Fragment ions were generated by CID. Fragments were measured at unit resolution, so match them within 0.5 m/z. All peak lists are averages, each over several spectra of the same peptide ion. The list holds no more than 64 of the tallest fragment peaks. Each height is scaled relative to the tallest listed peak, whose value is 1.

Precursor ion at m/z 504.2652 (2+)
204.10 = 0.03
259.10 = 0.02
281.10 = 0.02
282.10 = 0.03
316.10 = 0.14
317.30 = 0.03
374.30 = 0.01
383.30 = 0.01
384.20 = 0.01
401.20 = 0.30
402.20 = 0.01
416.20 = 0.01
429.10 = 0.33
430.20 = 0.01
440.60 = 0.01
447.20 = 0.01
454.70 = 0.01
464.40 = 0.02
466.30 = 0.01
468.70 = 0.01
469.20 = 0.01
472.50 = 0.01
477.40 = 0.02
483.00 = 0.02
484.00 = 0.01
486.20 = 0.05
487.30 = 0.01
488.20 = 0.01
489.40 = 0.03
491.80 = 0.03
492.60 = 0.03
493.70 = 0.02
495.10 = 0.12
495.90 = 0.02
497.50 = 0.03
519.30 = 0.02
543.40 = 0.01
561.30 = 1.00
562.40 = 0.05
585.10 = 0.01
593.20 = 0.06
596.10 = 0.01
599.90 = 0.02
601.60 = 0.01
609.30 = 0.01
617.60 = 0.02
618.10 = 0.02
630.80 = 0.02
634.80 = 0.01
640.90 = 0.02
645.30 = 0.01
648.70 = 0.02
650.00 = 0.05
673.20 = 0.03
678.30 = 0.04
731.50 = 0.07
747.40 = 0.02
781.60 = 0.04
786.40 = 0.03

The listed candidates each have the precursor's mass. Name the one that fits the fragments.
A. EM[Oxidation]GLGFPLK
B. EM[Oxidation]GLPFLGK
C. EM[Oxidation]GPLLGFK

Option B: EM[Oxidation]GLPFLGK.

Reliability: high
Matched peaks: 204.10 [y2+]; 259.10 [b2-H2O+]; 281.10 [y5++]; 316.10 [b3-H2O+]; 429.10 [b4-H2O+]; 430.20 [b4-H2O+ M+1]; 495.10 [precursor-H2O++]; 561.30 [y5+]; 562.40 [y5+ M+1]; 673.20 [b6-H2O+]; 731.50 [y7+]; 786.40 [b7-H2O+]